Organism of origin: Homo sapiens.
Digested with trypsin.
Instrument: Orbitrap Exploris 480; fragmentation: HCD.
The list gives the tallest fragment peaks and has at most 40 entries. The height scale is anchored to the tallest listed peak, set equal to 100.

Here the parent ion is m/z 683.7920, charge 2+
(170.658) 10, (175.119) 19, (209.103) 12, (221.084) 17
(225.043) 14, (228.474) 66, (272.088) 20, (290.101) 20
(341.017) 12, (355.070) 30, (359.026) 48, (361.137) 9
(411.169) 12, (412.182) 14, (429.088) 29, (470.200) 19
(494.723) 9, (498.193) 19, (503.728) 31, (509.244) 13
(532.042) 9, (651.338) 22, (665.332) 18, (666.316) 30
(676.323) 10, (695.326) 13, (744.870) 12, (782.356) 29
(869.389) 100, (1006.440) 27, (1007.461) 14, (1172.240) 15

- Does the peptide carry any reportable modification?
  No modifications to list.

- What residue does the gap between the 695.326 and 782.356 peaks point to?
  Subtraction gives 87.030, which matches the residue mass of serine (S) (87.032).

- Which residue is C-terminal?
  Arginine, symbol R.

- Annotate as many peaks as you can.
  y1+ +R (175.12); y4+ +YNG (509.24); y5+ +W (695.33); y6+ +S (782.36); y7+ +S (869.39); y8+ +H (1006.44); y8++ (503.73); b3+ +SSD (290.10); b4+ +A (361.14); b5+ +H (498.19); y8-H2O++ (494.72); b3-H2O+ (272.09); a5+ (470.20); internal-AH (209.10)

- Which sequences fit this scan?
  SSDAHSSWYNGR - 99%

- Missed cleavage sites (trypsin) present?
  No, none.

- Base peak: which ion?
  You are looking at y7+ at m/z 869.389, which corresponds to the last 7 residues (SSWYNGR), charge 1+.

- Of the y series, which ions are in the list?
  y1, y4, y5, y6, y7 and y8.

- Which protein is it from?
  RNA-binding motif protein, X-linked 2 (RBMX2, Q9Y388), residues 272 to 283.